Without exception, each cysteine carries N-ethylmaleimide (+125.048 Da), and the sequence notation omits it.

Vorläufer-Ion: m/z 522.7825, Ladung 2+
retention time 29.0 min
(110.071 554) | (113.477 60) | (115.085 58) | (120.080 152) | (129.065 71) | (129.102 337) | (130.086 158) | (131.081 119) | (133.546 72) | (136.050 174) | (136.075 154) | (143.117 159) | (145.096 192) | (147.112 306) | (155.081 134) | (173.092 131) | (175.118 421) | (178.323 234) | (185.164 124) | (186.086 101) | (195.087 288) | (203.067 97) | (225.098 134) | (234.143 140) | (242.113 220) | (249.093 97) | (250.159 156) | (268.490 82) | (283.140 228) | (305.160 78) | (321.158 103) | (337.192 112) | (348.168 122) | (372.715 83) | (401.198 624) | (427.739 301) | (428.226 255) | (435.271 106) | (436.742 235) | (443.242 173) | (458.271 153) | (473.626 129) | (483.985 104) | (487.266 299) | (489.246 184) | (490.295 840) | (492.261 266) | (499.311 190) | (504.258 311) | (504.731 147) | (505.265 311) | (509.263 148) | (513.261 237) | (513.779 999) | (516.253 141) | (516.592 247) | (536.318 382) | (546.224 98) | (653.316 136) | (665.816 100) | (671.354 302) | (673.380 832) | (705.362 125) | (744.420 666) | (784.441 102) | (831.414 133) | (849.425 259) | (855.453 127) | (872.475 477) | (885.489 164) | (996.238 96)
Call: ATQAHTLFR
Posterior probability: 0.99
Could also be: none close
Modifications: none | Elemental formula: C46H73N15O13 | Matched intensity: 43% | Cleavage: one end was not made by the enzyme
Fragment ions:
* 513.779 = precursor-H2O++
* 673.380 = y5
* 744.420 = y6
* 110.071 = Imm-H
* 872.475 = y7
* 175.118 = y1
* 536.318 = y4
* 427.739 = y7-H2O++
* 487.266 = y8++
* 428.226 = y7-NH3++
* 436.742 = y7++
* 283.140 = b3-H2O
* 145.096 = a2
* 120.080 = Imm-F
* 155.081 = b2-H2O
* 173.092 = b2
* 855.453 = y7-NH3
* 705.362 = b7-H2O
* 337.192 = y5++
* 435.271 = y3
* 372.715 = y6++
* 305.160 = y2-NH3

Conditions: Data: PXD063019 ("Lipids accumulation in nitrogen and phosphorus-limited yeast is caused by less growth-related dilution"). Species listed for the study: Yarrowia lipolytica and Rhodotorula toruloides. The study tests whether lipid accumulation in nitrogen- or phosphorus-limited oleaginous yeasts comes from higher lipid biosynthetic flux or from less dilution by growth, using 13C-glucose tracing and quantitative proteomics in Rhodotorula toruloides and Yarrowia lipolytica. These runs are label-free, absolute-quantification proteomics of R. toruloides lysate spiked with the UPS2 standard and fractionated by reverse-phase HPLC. Sample conditions: strain: IFO0880; material: cells; method: label-free data-dependent acquisition, Orbitrap Fusion Lumos. The peptides come from proteins digested with trypsin. Fragment ions were generated by HCD.